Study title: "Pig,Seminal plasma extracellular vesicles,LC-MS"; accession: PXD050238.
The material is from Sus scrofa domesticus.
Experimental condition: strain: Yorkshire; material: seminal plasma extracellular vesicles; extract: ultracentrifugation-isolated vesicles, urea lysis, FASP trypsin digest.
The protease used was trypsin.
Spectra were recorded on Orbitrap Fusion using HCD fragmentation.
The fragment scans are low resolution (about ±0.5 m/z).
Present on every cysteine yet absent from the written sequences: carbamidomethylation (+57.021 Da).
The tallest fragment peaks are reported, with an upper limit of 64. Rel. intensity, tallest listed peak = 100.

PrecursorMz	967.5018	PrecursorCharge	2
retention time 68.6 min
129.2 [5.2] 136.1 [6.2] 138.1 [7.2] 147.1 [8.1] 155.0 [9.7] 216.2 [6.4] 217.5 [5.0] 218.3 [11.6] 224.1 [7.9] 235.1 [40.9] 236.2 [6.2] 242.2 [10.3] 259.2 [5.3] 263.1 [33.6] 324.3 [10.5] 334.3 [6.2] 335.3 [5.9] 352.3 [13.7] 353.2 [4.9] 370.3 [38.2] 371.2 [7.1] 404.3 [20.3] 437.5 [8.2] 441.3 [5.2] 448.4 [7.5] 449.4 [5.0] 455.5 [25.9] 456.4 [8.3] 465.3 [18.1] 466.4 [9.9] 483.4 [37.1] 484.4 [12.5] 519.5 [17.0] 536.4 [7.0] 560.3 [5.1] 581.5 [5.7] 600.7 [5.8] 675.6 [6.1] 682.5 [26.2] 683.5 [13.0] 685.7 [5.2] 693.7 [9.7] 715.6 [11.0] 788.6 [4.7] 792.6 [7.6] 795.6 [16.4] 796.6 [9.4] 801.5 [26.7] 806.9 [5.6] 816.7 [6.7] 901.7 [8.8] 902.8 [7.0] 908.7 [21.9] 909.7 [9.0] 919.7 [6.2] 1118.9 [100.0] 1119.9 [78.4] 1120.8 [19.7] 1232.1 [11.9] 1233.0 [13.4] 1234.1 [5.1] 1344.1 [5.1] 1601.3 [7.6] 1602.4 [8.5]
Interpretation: DFAPGSQLPILLYDGEAK - very high
PTMs: none | Explained intensity: 50% | Cleavages seen: 11 of 17 | Source protein: Chloride intracellular channel 3 (CLIC3, A0A8D1XIS7) | Observed mass: 1932.989 Da | Order not fixed by the main ion series: D1-F2, P4-Q7, P9-I10, G15-E16
Fragment matches: 1118.9 (y10) | 1119.9 (y10 isotope) | 235.1 (a2) | 263.1 (b2) | 682.5 (y6) | 908.7 (y8) | 404.3 (y4) | 519.5 (y5) | 795.6 (y7) | 683.5 (y6 isotope) | 1232.1 (y11) | 218.3 (y2) | 796.6 (y7 isotope) | 909.7 (y8 isotope) | 147.1 (y1) | 816.7 (b8) | 136.1 (imm(Y)) | 334.3 (b3) | 675.6 (a7) | 129.2 (y1-H2O) | 788.6 (a8)